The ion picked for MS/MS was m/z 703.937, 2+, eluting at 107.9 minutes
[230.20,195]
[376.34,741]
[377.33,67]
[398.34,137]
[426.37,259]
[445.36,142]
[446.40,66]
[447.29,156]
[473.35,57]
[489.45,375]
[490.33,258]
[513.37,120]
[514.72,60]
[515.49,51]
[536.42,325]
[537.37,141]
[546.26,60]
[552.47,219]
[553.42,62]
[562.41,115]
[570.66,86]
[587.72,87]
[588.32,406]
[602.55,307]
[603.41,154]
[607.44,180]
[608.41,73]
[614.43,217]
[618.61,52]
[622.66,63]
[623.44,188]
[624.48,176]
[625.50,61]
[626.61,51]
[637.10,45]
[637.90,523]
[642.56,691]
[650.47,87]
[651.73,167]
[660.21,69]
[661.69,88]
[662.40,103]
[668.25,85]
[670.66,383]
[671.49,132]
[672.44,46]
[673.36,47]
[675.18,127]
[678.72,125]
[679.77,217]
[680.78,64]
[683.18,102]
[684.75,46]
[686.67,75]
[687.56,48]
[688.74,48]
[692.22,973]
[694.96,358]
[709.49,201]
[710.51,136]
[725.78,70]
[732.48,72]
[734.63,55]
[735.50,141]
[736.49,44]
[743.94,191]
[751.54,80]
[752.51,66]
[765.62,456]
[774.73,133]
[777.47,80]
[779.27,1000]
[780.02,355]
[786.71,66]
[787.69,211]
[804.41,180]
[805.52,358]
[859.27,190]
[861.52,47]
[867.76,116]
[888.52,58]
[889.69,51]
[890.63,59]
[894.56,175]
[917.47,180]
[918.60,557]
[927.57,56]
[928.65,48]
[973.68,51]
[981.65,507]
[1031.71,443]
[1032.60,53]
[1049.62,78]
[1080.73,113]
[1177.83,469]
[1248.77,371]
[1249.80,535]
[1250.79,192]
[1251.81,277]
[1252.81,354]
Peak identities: y1 +K(tmt) at 376.34; y2 +I at 489.45; y3 +I at 602.55; y4 +Y at 765.62; y5 +E at 894.56; y6 +S at 981.65; y7 +V at 1080.73; b2 +(tmt)-PV at 426.37; b3 +S at 513.37; b4 +E at 642.56; b5 +Y at 805.52; b6 +I at 918.60; b7 +I at 1031.71; a2 at 398.34; a4 at 614.43; a5 at 777.47; a6 at 890.63; precursor-H2O^2+ at 694.96; y1 13C at 377.33; y3 13C at 603.41; b7 13C at 1032.60
Possible peptides: {"(tmt)-PVSEYIIK(tmt)": "confident"}
Modifications: a TMT 6/10/11-plex tag on the N-terminus and a TMT 6/10/11-plex tag on K8
Elemental formula: C61[13C]8H113N11[15N]2O17
Calculated monoisotopic mass: 1405.8586 Da
Share of listed intensity explained: 32%
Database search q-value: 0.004
Species: Homo sapiens
Residues the ladder does not order: none

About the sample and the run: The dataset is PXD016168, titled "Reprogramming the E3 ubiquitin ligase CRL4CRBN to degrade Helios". Species sampled: Homo sapiens. The sample: run type: fraction series; strain: Jurkat; material: cells; health: T-cell acute lymphoblastic leukemia cell line; time: 4 hours; tmt channels: vehicle (DMSO) x3, ALV1 1 µM, ALV2 1 µM; fraction: 11. enzyme=trypsin. The instrument was Orbitrap Fusion Lumos, and the fragmentation method was CID. Fragment m/z values are accurate only to about 0.5.